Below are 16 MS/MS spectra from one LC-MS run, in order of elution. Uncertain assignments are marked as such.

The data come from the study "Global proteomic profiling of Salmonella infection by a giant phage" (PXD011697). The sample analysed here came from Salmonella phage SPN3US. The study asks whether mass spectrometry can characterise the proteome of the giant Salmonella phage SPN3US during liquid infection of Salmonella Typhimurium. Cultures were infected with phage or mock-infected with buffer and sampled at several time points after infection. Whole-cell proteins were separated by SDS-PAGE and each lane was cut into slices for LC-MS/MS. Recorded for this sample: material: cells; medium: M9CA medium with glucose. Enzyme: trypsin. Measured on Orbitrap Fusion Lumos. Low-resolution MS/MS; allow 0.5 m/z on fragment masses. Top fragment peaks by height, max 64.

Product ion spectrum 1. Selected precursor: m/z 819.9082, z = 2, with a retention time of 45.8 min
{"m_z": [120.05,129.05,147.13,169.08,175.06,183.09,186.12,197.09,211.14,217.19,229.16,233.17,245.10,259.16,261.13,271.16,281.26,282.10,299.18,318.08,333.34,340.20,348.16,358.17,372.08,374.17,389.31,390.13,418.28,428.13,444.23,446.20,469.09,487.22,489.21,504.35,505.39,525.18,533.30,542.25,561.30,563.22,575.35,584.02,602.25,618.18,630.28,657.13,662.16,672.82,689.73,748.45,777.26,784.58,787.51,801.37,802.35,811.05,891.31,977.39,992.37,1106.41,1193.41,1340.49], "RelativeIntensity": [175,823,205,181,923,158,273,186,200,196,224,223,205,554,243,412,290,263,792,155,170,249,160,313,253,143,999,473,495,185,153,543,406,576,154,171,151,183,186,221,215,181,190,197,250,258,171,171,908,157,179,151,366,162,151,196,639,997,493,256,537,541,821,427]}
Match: KGIFSNTNDSADTLR
Match probability: 0.99
Annotated peaks:
175.06 → y1
575.35 → y5
662.16 → y6
777.26 → y7
891.31 → y8
992.37 → y9
1106.41 → y10
1193.41 → y11
1340.49 → y12
186.12 → b2
299.18 → b3
446.20 → b4
533.30 → b5
748.45 → b7
977.39 → b9
489.21 → b9(2+)
372.08 → y3-NH3
169.08 → b2-NH3
428.13 → b4-H2O
630.28 → b6-NH3
271.16 → a3
389.31 → y3 or y7(2+)
811.05 → prec-H2O(2+)
120.05 → F immonium

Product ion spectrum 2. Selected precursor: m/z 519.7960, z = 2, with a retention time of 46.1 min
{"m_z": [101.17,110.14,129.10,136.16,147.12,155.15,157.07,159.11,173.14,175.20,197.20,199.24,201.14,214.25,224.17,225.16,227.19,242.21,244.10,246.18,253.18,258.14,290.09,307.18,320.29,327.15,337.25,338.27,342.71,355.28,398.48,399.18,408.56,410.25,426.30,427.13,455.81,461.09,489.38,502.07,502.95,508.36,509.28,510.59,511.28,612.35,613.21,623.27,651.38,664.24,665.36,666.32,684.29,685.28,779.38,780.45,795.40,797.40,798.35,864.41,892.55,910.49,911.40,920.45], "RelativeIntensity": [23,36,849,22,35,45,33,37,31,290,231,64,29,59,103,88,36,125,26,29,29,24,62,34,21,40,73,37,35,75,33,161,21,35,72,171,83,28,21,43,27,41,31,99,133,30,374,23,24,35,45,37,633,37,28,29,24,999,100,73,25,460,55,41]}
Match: KLLAWHDR
Match probability: 0.99
Annotated peaks:
175.20 → y1
290.09 → y2
427.13 → y3
613.21 → y4
684.29 → y5
797.40 → y6
399.18 → y6(2+)
910.49 → y7
455.81 → y7(2+)
242.21 → b2
355.28 → b3
426.30 → b4
612.35 → b5
864.41 → b7
157.07 → y1-H2O
410.25 → y3-NH3
779.38 → y6-H2O
780.45 → y6-NH3
892.55 → y7-H2O
224.17 → b2-H2O
337.25 → b3-H2O
101.17 → a1
214.25 → a2
510.59 → prec-H2O(2+)
110.14 → H immonium
159.11 → W immonium
685.28 → y5+i
798.35 → y6+i
911.40 → y7+i

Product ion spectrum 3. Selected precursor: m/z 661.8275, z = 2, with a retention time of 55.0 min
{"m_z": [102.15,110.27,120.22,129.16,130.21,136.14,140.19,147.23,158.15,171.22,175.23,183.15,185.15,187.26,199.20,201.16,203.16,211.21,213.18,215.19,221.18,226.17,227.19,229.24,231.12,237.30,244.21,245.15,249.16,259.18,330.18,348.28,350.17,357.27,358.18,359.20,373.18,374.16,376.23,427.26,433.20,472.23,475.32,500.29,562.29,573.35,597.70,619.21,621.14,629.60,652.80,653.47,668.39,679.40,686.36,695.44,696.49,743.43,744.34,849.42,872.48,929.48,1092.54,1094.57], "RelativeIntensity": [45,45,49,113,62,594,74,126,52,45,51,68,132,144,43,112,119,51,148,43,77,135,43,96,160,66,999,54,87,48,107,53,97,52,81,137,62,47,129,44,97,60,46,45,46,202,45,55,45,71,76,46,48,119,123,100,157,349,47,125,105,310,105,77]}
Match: ETYGEGLTIDPK
Match probability: 0.99
Annotated peaks:
147.23 → y1
244.21 → y2
359.20 → y3
472.23 → y4
573.35 → y5
686.36 → y6
743.43 → y7
872.48 → y8
929.48 → y9
1092.54 → y10
231.12 → b2
129.16 → y1-H2O
226.17 → y2-H2O
668.39 → y6-H2O
213.18 → b2-H2O
376.23 → b3-H2O
433.20 → b4-H2O
562.29 → b5-H2O
619.21 → b6-H2O
102.15 → a1
203.16 → a2
652.80 → prec-H2O(2+)
136.14 → Y immonium
744.34 → y7+i

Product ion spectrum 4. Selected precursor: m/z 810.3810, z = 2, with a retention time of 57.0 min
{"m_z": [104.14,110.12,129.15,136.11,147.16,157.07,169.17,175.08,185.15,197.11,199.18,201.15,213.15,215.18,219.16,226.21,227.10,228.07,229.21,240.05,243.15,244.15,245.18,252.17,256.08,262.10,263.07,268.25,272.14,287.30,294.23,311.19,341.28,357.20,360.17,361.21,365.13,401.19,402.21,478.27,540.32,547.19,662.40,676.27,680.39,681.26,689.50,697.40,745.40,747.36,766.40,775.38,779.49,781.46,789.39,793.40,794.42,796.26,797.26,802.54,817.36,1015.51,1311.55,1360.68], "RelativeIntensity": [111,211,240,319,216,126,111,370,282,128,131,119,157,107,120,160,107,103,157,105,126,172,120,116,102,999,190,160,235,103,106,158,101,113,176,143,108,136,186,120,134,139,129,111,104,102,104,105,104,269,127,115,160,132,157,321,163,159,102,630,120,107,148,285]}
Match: LDMLNEELDDKER
Match probability: 0.90
Annotated peaks:
175.08 → y1
547.19 → y4
662.40 → y5
775.38 → y6
229.21 → b2
360.17 → b3
157.07 → y1-H2O
1015.51 → y8-H2O
201.15 → a2
104.14 → M immonium

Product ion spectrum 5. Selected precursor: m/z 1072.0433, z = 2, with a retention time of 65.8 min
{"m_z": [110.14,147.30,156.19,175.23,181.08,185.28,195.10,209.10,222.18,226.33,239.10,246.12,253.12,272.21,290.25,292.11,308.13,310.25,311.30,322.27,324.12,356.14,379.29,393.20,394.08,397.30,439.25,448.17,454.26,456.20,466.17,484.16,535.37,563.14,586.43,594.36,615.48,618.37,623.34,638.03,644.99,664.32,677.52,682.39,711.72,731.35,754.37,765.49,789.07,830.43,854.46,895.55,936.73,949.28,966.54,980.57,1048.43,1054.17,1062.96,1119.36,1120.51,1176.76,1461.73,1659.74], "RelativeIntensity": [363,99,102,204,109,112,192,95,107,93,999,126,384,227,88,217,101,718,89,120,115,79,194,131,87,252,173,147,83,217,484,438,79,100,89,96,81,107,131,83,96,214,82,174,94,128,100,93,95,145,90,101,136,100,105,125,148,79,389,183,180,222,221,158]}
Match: THASSPTPTSPLASANTISFR
Match probability: 0.99
Annotated peaks:
175.23 → y1
322.27 → y2
623.34 → y5
895.55 → y8
966.54 → y9
1176.76 → y11
1461.73 → y14
1659.74 → y16
830.43 → y16(2+)
239.10 → b2
310.25 → b3
397.30 → b4
484.16 → b5
682.39 → b7
292.11 → b3-H2O
379.29 → b4-H2O
466.17 → b5-H2O
563.14 → b6-H2O
664.32 → b7-H2O
456.20 → a5
1062.96 → prec-H2O(2+)
110.14 → H immonium

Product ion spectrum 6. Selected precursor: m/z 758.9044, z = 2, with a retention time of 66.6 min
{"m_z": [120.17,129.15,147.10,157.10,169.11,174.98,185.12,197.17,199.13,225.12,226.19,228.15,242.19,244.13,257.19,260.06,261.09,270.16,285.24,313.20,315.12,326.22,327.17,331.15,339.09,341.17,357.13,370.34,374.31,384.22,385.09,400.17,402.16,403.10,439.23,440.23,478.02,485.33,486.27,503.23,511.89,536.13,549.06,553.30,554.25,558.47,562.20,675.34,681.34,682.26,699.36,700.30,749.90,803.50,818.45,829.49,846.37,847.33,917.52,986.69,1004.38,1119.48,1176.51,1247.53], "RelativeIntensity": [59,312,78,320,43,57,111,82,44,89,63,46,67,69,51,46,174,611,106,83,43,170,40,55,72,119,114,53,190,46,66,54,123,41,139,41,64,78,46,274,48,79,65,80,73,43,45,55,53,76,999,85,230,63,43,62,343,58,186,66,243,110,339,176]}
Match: GVIAGDSAFPVELNK
Match probability: 0.99
Annotated peaks:
147.10 → y1
261.09 → y2
374.31 → y3
503.23 → y4
699.36 → y6
846.37 → y7
917.52 → y8
1004.38 → y9
1119.48 → y10
1176.51 → y11
1247.53 → y12
157.10 → b2
270.16 → b3
341.17 → b4
818.45 → b9
244.13 → y2-NH3
357.13 → y3-NH3
681.34 → y6-H2O
682.26 → y6-NH3
829.49 → y7-NH3
129.15 → a2
242.19 → a3
313.20 → a4
370.34 → a5
749.90 → prec-H2O(2+)
120.17 → F immonium
700.30 → y6+i
847.33 → y7+i

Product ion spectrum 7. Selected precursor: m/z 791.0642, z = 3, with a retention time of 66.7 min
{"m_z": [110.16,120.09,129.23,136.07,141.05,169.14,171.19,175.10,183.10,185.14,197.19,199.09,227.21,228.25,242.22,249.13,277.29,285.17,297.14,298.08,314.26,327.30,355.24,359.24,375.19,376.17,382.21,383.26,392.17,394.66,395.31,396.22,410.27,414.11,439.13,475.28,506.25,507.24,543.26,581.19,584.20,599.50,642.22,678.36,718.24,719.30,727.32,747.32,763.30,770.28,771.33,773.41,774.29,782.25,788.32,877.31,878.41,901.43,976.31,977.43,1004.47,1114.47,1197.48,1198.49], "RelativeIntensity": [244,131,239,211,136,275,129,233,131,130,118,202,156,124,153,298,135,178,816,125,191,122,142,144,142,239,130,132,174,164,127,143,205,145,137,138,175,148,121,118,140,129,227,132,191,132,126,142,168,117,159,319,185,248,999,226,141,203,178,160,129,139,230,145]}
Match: YIDDNGAQVVVPAQIPSEVNDK
Match probability: 0.99
Annotated peaks:
376.17 → y3
475.28 → y4
788.32 → y7
394.66 → y7(2+)
901.43 → y8
1197.48 → y11
599.50 → y11(2+)
392.17 → b3
678.36 → b6
877.31 → b8
976.31 → b9
770.28 → y7-H2O
771.33 → y7-NH3
249.13 → a2
136.07 → Y immonium
878.41 → b8+i
1198.49 → y11+i

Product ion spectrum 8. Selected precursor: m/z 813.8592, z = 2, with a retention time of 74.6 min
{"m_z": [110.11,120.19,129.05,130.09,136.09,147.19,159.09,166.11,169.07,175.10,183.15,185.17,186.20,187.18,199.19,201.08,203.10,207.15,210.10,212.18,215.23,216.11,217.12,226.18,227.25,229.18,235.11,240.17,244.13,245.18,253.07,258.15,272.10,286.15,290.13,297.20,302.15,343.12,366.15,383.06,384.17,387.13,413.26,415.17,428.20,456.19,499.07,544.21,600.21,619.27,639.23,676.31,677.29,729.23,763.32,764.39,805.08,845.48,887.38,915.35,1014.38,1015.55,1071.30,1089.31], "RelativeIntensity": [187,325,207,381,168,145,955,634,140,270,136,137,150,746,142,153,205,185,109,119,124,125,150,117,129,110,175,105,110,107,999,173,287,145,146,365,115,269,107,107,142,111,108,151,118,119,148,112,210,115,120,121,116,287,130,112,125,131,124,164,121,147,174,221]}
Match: MASAPAQSTDEWVSF
Match probability: 0.90
Annotated peaks:
166.11 → y1
253.07 → y2
203.10 → b2
290.13 → b3
845.48 → b9
1089.31 → b11
235.11 → y2-H2O
185.17 → b2-H2O
272.10 → b3-H2O
343.12 → b4-H2O
639.23 → b7-H2O
175.10 → a2
805.08 → prec-H2O(2+)
120.19 → F immonium
159.09 → W immonium

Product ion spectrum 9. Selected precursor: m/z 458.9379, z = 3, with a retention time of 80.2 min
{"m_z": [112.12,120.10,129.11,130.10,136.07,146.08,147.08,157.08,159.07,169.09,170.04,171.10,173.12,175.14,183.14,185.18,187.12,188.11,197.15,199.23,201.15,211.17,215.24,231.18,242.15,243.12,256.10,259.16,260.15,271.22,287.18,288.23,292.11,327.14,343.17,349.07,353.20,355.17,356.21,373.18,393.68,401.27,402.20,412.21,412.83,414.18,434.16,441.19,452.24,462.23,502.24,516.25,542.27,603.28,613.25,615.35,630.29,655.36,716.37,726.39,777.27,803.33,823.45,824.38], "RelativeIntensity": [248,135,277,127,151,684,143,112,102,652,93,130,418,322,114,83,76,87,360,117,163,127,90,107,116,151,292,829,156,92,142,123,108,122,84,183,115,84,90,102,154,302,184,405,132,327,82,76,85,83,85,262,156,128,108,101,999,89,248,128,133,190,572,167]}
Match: YQGLVAQIELLK
Match probability: 0.90
Annotated peaks:
373.18 → y3
187.12 → y3(2+)
502.24 → y4
615.35 → y5
542.27 → y10(2+)
292.11 → b2
349.07 → b3
462.23 → b4
129.11 → y1-H2O
242.15 → y2-H2O
136.07 → Y immonium

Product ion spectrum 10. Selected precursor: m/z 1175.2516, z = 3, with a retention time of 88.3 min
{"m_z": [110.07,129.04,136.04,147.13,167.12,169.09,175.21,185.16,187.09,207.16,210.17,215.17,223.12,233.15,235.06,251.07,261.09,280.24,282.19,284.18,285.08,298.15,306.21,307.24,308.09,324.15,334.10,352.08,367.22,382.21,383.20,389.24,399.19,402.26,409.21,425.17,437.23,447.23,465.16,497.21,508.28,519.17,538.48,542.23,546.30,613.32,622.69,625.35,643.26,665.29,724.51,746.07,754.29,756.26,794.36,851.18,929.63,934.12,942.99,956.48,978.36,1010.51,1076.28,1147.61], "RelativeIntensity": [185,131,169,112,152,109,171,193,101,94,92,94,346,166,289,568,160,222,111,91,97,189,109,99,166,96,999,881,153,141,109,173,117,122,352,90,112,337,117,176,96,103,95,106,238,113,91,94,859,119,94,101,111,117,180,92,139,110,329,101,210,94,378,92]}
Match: HPVDIATDLNAPVLGLYGGQDTSIPQESVETMR
Match probability: 0.85
Annotated peaks:
175.21 → y1
851.18 → y7
235.06 → b2
334.10 → b3
425.17 → b8(2+)
1147.61 → b11
622.69 → b12(2+)
519.17 → y4-NH3
306.21 → y2 or a3
1076.28 → y9 or b10
110.07 → H immonium
136.04 → Y immonium

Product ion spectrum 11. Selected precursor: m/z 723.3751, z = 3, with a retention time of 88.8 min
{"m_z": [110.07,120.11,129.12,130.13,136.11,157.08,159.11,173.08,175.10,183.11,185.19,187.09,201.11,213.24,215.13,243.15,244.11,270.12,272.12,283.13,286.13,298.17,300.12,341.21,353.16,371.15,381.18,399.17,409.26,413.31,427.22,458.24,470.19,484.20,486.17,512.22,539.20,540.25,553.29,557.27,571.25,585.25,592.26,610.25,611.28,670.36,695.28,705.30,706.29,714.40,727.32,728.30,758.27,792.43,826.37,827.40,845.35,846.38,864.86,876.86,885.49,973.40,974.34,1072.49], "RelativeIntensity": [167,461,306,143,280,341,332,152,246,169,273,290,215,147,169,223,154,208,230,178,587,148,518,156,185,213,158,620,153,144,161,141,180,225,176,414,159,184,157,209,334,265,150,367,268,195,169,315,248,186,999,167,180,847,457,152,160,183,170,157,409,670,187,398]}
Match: VGELWPGDEIVFVGVTSAHR
Match probability: 0.99
Annotated peaks:
175.10 → y1
470.19 → y4
571.25 → y5
670.36 → y6
727.32 → y7
826.37 → y8
973.40 → y9
1072.49 → y10
792.43 → y15(2+)
885.49 → y16(2+)
157.08 → b2
286.13 → b3
399.17 → b4
585.25 → b5
381.18 → b4-H2O
129.12 → a2
371.15 → a4
557.27 → a5
110.07 → H immonium
120.11 → F immonium
159.11 → W immonium
728.30 → y7+i
827.40 → y8+i
974.34 → y9+i

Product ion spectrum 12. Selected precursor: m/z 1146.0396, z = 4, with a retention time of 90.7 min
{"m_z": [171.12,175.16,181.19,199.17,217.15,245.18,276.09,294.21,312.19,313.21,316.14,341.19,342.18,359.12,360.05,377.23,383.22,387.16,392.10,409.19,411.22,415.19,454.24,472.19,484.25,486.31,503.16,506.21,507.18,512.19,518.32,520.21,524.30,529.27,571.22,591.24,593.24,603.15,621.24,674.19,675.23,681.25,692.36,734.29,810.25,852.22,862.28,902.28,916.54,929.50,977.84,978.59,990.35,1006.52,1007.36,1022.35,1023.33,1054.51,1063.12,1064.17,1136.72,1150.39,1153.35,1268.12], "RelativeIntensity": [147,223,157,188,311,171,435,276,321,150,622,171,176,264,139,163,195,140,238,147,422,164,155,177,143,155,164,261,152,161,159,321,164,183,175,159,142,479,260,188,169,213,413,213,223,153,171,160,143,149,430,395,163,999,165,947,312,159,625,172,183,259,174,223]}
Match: TDVVNYC(cam)TEAPFM(ox)QTLC(cam)PTLVLGPGSINQAHQPDEYLETR
Match probability: 0.90
Annotated peaks:
175.16 → y1
276.09 → y2
518.32 → y4
681.25 → y5
341.19 → y5(2+)
810.25 → y6
1022.35 → y8
1150.39 → y9
929.50 → y16(2+)
977.84 → y17(2+)
1006.52 → y18(2+)
1063.12 → y19(2+)
1268.12 → y23(2+)
217.15 → b2
316.14 → b3
415.19 → b4
529.27 → b5
692.36 → b6
852.22 → b7
1153.35 → b10
674.19 → b6-H2O
387.16 → y3-H2O or a4
512.19 → b5-NH3 or y8(2+)
1023.33 → y8+i

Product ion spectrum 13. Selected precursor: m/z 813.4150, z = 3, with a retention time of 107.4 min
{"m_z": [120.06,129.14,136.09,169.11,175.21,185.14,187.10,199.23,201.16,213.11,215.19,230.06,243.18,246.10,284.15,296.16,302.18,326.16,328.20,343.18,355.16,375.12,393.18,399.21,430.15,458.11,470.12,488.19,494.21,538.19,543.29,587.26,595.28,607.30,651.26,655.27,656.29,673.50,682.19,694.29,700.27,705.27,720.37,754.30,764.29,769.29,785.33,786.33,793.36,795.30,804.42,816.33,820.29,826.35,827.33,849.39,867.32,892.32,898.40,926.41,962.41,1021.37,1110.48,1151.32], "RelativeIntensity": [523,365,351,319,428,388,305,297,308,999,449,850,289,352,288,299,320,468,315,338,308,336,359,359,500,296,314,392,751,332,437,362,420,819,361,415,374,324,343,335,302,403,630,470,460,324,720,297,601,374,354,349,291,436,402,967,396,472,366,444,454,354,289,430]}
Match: YPNYILGDTNPDLIELLTM(ox)AR
Match probability: 0.99
Annotated peaks:
175.21 → y1
246.10 → y2
393.18 → y3
494.21 → y4
607.30 → y5
720.37 → y6
849.39 → y7
962.41 → y8
375.12 → b3
538.19 → b4
651.26 → b5
764.29 → b6
682.19 → b12(2+)
795.30 → b14(2+)
243.18 → b2-H2O
136.09 → Y immonium

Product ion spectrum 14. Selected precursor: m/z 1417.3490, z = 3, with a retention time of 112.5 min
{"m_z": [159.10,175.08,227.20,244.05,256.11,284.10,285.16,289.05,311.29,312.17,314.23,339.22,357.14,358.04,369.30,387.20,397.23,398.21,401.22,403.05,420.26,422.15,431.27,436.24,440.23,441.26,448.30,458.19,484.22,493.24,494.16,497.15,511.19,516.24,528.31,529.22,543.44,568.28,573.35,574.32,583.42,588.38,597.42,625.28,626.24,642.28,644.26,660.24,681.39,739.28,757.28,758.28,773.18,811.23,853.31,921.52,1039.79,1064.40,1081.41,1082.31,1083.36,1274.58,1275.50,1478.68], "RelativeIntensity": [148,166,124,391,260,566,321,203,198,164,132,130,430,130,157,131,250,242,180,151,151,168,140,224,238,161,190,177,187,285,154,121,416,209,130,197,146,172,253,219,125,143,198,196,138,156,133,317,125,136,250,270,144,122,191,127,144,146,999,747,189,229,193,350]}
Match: LGNYLSEQNISHDLLQDGFLDESLAPWLPETSTNNYR
Match probability: 0.60
Annotated peaks:
175.08 → y1
284.10 → y4(2+)
1081.41 → y9
448.30 → b4
431.27 → b4-NH3
420.26 → a4
159.10 → W immonium
1082.31 → y9+i

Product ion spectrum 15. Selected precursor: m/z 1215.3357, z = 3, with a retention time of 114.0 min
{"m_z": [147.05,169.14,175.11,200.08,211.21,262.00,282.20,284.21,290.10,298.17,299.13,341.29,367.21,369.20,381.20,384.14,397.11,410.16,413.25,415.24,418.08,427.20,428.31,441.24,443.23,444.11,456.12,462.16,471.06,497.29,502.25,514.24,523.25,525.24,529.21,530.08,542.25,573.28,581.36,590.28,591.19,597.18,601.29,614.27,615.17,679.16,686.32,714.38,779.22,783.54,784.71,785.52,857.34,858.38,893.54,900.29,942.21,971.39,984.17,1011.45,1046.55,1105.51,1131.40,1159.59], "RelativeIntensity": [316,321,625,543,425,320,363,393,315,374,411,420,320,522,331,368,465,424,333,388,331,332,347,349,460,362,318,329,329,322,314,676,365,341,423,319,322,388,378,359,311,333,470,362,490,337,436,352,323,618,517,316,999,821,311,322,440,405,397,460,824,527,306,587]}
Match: RVIPAPLLGEIPWLGVSPSQAATGQYLDLSPLER
Match probability: 0.90
Annotated peaks:
175.11 → y1
514.24 → y4
601.29 → y5
714.38 → y6
1105.51 → y9
369.20 → b3
1046.55 → b10
1159.59 → b11
900.29 → b17(2+)
341.29 → a3

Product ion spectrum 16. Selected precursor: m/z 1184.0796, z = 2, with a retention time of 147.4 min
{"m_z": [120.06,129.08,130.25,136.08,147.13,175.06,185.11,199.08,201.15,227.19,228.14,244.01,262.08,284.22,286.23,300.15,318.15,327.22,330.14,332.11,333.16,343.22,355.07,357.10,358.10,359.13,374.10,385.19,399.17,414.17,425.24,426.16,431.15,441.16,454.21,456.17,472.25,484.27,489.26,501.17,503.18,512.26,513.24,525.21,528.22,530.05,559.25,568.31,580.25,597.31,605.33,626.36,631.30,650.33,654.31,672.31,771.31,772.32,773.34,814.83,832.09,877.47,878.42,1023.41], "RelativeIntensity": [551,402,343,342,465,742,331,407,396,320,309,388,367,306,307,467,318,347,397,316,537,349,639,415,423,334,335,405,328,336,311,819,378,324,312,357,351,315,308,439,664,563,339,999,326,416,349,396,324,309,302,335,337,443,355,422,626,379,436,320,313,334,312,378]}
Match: (pyro)-QATAAVM(ox)VSMDDTAVFVTVVGQK
Match probability: 0.98
Annotated peaks:
147.13 → y1
332.11 → y3
431.15 → y4
631.30 → y6
877.47 → y8
284.22 → b3
355.07 → b4
426.16 → b5
525.21 → b6
672.31 → b7
771.31 → b8
129.08 → y1-H2O
512.26 → y5-H2O
120.06 → F immonium
772.32 → b8+i